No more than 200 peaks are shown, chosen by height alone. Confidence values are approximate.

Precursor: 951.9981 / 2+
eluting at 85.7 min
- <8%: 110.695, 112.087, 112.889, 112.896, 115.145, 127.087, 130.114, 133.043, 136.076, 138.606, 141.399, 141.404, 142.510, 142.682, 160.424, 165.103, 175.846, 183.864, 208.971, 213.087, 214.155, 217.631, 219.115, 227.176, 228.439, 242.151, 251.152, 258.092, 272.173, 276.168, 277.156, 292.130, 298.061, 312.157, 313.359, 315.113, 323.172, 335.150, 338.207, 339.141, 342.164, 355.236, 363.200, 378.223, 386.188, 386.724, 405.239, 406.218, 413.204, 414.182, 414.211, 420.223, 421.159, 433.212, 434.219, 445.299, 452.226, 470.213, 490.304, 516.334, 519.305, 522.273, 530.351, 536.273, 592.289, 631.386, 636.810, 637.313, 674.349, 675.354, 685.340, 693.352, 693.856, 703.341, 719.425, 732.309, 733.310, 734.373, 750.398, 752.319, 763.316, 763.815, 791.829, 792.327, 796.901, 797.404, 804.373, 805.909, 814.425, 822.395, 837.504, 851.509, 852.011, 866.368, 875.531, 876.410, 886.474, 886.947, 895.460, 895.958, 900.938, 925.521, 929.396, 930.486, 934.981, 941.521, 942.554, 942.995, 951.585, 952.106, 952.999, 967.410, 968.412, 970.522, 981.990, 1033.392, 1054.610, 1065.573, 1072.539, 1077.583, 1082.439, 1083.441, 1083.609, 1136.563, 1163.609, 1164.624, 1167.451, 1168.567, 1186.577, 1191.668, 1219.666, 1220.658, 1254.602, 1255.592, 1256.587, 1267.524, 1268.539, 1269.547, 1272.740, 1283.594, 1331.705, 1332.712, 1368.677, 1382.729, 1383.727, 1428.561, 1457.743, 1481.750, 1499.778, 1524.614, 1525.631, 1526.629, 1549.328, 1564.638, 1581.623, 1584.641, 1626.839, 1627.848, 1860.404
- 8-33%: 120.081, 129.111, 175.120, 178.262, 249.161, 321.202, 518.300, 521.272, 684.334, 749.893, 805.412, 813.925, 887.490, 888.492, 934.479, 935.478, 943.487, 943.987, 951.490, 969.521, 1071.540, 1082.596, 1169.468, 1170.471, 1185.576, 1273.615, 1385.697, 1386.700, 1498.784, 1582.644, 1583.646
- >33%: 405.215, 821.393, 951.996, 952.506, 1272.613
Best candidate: LYQLISNHLHYTGSTR
Estimated probability: 99%
Other possibilities: none
Modifications: none
Molecular formula: C85H131N25O25
Error: +3.6 ppm
Backbone bonds with an ion: 15 of 15
Assigned peaks:
imm(R-NH3) 112.087
imm(Y) 136.076
y(1) 175.120
internal-QL-CO 214.155
internal-LI 227.176
internal-QL 242.151
a(2) 249.161
internal-HL 251.152
y(2) 276.168
b(2) 277.156
internal-YQ 292.130
internal-SNH 339.141
internal-QLI 355.236
y(3) 363.200
b(3) 405.215
b(3) 13C 406.218
y(4) 420.223
internal-ISNH 452.226
a(4) 490.304
b(4) 518.300
b(4) 13C 519.305
y(5) 521.272
y(5) 13C 522.273
y(9)^2 536.273
b(5) 631.386
y(11)^2 636.810
y(11)^2 13C 637.313
y(6) 684.334
y(6) 13C 685.340
y(12)^2 693.352
y(12)^2 13C 693.856
y(13)^2 749.893
y(13)^2 13C 750.398
y(7)-NH3 804.373
b(14)-H2O^2 805.412
b(14)-H2O^2 13C 805.909
y(14)^2 813.925
y(14)^2 13C 814.425
y(7) 821.393
y(7) 13C 822.395
y(15)-NH3^2 886.947
y(15)^2 895.460
y(15)^2 13C 895.958
y(8) 934.479
y(8) 13C 935.478
a(8) 941.521
parent-H2O^2 942.995
parent-NH3^2 943.487
parent-NH3^2 13C 943.987
parent^2 951.996
parent^2 13C 952.506
b(8) 969.521
b(8) 13C 970.522
a(9) 1054.610
b(9)-NH3 1065.573
y(9) 1071.540
y(9) 13C 1072.539
b(9) 1082.596
b(9) 13C 1083.609
y(10) 1185.576
y(10) 13C 1186.577
a(10) 1191.668
b(10) 1219.666
y(11)-H2O 1254.602
y(11)-NH3 1255.592
y(11)-NH3 13C 1256.587
y(11) 1272.613
y(11) 13C 1273.615
y(12)-NH3 1368.677
b(11) 1382.729
b(11) 13C 1383.727
y(12) 1385.697
y(12) 13C 1386.700
y(13)-NH3 1481.750
y(13) 1498.784
y(13) 13C 1499.778
y(14) 1626.839
y(14) 13C 1627.848

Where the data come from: Material from Rhizobium etli CFN 42 was analysed. Recorded for this sample: strain: CFN42; material: bacteroids from root nodules; setting: symbiosis with Phaseolus vulgaris; time: 18 days post-inoculation. Digestion was done with trypsin. Fragmentation: HCD; instrument: LTQ.